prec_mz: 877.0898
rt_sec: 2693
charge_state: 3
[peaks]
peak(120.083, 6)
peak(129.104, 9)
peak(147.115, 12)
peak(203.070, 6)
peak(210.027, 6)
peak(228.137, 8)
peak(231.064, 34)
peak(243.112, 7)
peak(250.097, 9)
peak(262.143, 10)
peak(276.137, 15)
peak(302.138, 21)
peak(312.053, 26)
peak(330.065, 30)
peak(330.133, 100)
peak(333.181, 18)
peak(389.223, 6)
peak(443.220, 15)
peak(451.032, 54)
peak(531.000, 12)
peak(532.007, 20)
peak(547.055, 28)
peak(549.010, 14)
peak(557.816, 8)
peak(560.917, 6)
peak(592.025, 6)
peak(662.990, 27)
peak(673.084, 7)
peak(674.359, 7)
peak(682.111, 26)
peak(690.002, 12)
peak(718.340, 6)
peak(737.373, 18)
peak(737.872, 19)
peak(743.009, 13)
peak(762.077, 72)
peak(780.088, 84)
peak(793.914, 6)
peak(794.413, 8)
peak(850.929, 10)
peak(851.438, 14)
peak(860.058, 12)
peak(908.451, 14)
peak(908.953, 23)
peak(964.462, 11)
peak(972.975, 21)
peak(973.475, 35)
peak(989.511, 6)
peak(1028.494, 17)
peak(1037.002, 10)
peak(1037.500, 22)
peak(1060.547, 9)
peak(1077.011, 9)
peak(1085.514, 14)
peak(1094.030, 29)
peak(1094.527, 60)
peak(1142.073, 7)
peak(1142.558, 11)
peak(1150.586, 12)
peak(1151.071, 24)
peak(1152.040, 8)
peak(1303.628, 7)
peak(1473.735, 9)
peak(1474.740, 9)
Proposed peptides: {"DDVLNQEDNLGLNEEEKNNIADK": "99%"}
Modified residues: none | Molecular formula: C107H173N31O46 | Calculated mass: 2628.2151 Da | Error: +12.3 ppm | Intensity explained: 50% | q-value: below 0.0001 | Stretches of unproven order: G11-L12, N13-E14, E15-K17, N18-I20
Fragment annotation:
ion	m/z
y1-H2O	129.10
y1	147.12
a2	203.07
b2	231.06
y2	262.14
a3	302.14
b3	330.13
y3	333.18
b4	443.22
y6	674.36
y13++	737.37
y13++ isotope	737.87
y14++	793.91
y14++ isotope	794.41
y15++	850.93
y15++ isotope	851.44
y16++	908.45
y16++ isotope	908.95
y17-NH3++	964.46
y17++	972.98
y17++ isotope	973.48
y18-NH3++	1028.49
y18++	1037.00
y18++ isotope	1037.50
y9	1060.55
y19-NH3++	1085.51
y19++	1094.03
y19++ isotope	1094.53
y11	1303.63
y13	1473.74
y13 isotope	1474.74

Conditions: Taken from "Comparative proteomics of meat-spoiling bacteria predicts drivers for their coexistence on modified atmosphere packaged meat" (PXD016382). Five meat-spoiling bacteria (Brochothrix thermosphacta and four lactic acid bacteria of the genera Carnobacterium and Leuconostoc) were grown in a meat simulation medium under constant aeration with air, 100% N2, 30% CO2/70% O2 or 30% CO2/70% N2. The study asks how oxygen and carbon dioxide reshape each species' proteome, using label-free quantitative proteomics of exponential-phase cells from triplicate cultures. Recorded for this sample: material: bacterial cells; medium: meat simulation medium; time: exponential growth phase. Digestion: trypsin. Note that the data were acquired on Q Exactive HF-X with HCD fragmentation.